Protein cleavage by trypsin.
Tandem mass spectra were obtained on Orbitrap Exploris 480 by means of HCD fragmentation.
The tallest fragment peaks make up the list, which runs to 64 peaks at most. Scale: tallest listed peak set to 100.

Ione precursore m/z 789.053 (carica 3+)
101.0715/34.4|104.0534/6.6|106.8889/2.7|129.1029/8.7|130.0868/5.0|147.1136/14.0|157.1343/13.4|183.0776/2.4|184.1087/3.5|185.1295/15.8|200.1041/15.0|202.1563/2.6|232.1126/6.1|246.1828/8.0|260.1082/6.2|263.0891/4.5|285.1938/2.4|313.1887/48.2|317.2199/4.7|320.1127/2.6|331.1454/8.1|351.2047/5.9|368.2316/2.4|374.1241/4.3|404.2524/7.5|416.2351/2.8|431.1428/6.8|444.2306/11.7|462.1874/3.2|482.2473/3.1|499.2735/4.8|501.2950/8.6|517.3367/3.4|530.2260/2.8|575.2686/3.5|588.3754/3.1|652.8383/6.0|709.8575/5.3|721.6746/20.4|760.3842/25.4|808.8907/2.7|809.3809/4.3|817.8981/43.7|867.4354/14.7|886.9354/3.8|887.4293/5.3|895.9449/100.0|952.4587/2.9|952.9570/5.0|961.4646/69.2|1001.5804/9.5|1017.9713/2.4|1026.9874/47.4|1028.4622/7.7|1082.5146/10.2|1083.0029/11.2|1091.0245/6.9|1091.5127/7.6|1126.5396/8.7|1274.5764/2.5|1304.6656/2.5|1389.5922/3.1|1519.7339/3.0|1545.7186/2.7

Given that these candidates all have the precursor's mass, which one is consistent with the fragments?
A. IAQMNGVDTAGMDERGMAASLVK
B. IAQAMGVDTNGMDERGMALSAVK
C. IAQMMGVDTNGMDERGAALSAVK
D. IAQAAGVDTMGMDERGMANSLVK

Answer: C
The b and y ion matches total 11 for A, 12 for B, 23 for C and 7 for D.

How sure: 99%
Fragment matches: 101.0715 -> imm(Q) | 104.0534 -> imm(M) | 129.1029 -> y1-18 | 130.0868 -> y1-17 | 147.1136 -> y1 | 157.1343 -> a2 | 185.1295 -> b2 | 200.1041 -> internal AQ | 232.1126 -> internal QM-28 | 246.1828 -> y2 | 260.1082 -> internal QM | 263.0891 -> internal MM | 285.1938 -> a3 | 313.1887 -> b3 | 317.2199 -> y3 | 320.1127 -> internal MMG | 331.1454 -> internal AQM | 404.2524 -> y4 | 416.2351 -> a4 | 444.2306 -> b4 | 462.1874 -> internal AQMM | 501.2950 -> y10^2 | 517.3367 -> y5 | 575.2686 -> b5 | 588.3754 -> y6 | 652.8383 -> y13^2 | 709.8575 -> y14^2 | 760.3842 -> y15^2 | 808.8907 -> y16-18^2 | 809.3809 -> y16-17^2 | 817.8981 -> y16^2 | 867.4354 -> y17^2 | 886.9354 -> y18-18^2 | 887.4293 -> y18-17^2 | 895.9449 -> y18^2 | 952.4587 -> y19-18^2 | 952.9570 -> y19-17^2 | 961.4646 -> y19^2 | 1001.5804 -> y10 | 1017.9713 -> y20-18^2 | 1026.9874 -> y20^2 | 1091.0245 -> y21^2 | 1126.5396 -> y22^2 | 1304.6656 -> y13